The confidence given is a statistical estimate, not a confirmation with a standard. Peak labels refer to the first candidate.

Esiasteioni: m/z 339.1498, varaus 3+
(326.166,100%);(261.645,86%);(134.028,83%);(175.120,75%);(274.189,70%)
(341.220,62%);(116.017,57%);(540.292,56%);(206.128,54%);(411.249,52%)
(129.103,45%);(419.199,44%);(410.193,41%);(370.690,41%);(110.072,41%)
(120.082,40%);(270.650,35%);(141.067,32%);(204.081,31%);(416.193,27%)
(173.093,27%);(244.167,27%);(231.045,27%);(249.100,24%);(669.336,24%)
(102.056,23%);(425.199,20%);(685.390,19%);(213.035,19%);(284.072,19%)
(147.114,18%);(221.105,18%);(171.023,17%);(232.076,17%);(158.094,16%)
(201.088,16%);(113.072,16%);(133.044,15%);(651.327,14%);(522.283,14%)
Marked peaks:
  102.056 Imm-E
  110.072 Imm-H
  133.044 a(1)
  158.094 y(1)-NH3
  173.093 internal AE-CO
  175.120 y(1)
  201.088 internal AE
  206.128 y(3)++
  261.645 y(4)-H2O++
  270.650 y(4)++
  274.189 y(2)
  326.166 y(5)-H2O++
  370.690 y(6)++
  411.249 y(3)
  419.199 y(7)-H2O++
  522.283 y(4)-H2O
  540.292 y(4)
  651.327 y(5)-H2O
  669.336 y(5)
Candidates:
- C[Carbamidomethyl]N[Deamidated]AEEHVR | very strong
PTMs: carbamidomethylation on C1 and deamidation on N2
Calculated mass: 1014.4189 Da
Bond coverage: 6 of 7
Protein: Lysosome-associated membrane glycoprotein 1 (LAMP1, P11279)
Protein's organism: Homo sapiens
Measured neutral mass: 1014.428 Da
Order not shown by the fragments: C1-N2

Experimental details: Sample species: Homo sapiens. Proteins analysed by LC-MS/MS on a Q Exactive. Experimental condition: method: Q Exactive, LC-MS/MS. Protein digestion was performed with trypsin. These are HCD spectra.